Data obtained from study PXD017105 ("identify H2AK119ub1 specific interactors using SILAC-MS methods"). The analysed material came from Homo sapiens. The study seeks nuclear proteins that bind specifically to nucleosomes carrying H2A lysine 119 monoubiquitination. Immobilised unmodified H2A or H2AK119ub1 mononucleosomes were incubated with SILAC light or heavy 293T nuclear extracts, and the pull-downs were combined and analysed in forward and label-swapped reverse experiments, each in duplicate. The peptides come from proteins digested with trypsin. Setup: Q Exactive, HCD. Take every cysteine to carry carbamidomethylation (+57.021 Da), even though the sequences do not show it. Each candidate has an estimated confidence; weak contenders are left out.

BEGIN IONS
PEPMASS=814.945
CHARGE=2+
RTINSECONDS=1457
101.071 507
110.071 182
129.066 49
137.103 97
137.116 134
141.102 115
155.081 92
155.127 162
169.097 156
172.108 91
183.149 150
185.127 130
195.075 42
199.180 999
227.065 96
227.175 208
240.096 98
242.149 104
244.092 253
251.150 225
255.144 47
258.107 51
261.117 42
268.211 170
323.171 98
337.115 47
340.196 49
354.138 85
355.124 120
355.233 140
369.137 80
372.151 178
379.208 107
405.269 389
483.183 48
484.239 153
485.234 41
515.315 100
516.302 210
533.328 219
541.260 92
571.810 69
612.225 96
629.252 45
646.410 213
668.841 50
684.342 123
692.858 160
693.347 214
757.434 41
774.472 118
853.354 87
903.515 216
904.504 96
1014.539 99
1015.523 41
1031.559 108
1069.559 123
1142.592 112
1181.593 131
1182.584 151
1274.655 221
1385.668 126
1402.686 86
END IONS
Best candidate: LIQDQQEQIQHLK(+8)
Est. probability: 99%
Modifications: a heavy SILAC label on K13 | Formula: C64[13C]6H117N19[15N]2O23 | Intensity explained: 66% | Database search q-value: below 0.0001 | Taxon: Homo sapiens | Residues whose order the peaks leave open: D4-Q5
Annotated peaks: 155.127: y1, 268.211: y2, 405.269: y3, 533.328: y4, 646.410: y5, 774.472: y6, 903.515: y7, 1031.559: y8, 1274.655: y10, 227.175: b2, 355.233: b3, 137.116: y1-H2O, 515.315: y4-H2O, 516.302: y4-NH3, 1014.539: y8-NH3, 1142.592: y9-NH3, 571.810: y9-NH3^2+, 692.858: y11-H2O^2+, 693.347: y11-NH3^2+, 199.180: a2, 240.096: internal QE-H2O, 242.149: internal IQ, 244.092: internal QD, 251.150: internal HL, 258.107: internal QE, 372.151: internal QDQ, 379.208: internal IQH, 485.234: internal IQDQ, 101.071: Imm-Q, 110.071: Imm-H